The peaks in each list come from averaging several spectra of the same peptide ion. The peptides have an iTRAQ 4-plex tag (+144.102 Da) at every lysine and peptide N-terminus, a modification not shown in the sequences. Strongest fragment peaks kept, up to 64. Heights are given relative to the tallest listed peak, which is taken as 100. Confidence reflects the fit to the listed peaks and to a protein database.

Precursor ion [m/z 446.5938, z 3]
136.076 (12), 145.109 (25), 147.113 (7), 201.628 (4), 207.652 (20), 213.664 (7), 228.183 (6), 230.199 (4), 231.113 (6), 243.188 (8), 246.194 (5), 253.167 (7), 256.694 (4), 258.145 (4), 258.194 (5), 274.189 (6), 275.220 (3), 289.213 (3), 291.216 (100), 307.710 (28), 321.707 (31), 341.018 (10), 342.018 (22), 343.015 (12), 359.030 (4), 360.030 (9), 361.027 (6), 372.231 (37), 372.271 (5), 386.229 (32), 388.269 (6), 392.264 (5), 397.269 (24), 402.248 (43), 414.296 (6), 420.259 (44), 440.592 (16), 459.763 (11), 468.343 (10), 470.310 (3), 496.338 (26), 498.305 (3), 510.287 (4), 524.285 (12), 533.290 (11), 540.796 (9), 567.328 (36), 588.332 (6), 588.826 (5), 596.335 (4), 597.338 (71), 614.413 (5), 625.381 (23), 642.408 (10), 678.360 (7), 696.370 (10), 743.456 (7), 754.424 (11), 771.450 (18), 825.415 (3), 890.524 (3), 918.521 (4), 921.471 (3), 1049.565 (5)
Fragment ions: 291.216: y1, 420.259: y2, 567.328: y3, 696.370: y4, 825.415: y5, 540.796: y7²⁺, 258.194: b1, 414.296: b2, 207.652: b2²⁺, 642.408: b4, 321.707: b4²⁺, 771.450: b5, 386.229: b5²⁺, 918.521: b6, 459.763: b6²⁺, 524.285: b7²⁺, 274.189: y1-NH3, 402.248: y2-H2O, 201.628: y2-H2O²⁺, 678.360: y4-H2O, 397.269: b2-NH3, 496.338: b3-NH3, 625.381: b4-NH3, 754.424: b5-NH3, 230.199: a1, 614.413: a4, 743.456: a5, 890.524: a6, 440.592: precursor-H2O³⁺, 145.109: tag ion
Best match: LRVEEFEK (confidence 0.99)
Calculated mass: 1336.7594 Da
Explained intensity: 62%
Residues the ladder does not order: none

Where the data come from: Species of origin: Plasmodium falciparum. Fragmentation was carried out by HCD.